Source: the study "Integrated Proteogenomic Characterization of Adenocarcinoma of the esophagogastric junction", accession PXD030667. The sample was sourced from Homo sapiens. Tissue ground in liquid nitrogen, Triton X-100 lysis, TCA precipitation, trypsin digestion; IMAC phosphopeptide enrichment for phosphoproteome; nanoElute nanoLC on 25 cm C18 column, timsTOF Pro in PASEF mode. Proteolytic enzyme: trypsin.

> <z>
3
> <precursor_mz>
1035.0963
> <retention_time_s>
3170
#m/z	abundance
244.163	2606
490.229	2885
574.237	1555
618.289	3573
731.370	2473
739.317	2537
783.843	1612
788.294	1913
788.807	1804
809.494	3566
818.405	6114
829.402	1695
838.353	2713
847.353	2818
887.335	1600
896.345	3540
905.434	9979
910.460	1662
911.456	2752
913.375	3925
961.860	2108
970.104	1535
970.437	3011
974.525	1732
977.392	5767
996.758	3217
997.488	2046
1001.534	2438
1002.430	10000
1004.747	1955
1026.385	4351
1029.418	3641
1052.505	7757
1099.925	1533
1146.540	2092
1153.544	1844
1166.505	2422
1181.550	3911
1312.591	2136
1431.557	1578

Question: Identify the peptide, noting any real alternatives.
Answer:
* LEDSEVRS[Phospho]VAS[Phospho]NQSEMEFSSLQDMPK | 0.85
* LEDS[Phospho]EVRSVAS[Phospho]NQSEMEFSSLQDMPK | 0.10
Same sequence; the site is what is uncertain.

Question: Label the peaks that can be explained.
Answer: 244.163 is y2 | 490.229 is y4 | 574.237 is b5 | 618.289 is y5 | 731.370 is y6 | 739.317 is b13-H3PO4++ | 788.294 is b13++ | 818.405 is y7 | 829.402 is b7 | 847.353 is b15-H3PO4++ | 887.335 is b15-H2O++ | 896.345 is b15++ | 905.434 is y8 | 961.860 is b16++ | 977.392 is b17-H3PO4++ | 997.488 is b9-H3PO4 | 1002.430 is parent-H3PO4+++ | 1026.385 is b17++ | 1029.418 is parent-NH3+++ | 1052.505 is y9 | 1099.925 is b18++ | 1166.505 is b10 | 1181.550 is y10 | 1312.591 is y11

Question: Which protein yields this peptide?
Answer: Cell cycle and apoptosis regulator protein 2 (CCAR2, Q8N163), residues 668 to 693.

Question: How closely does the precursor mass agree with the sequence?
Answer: +2.3 ppm, based on a calculated m/z of 1035.0940.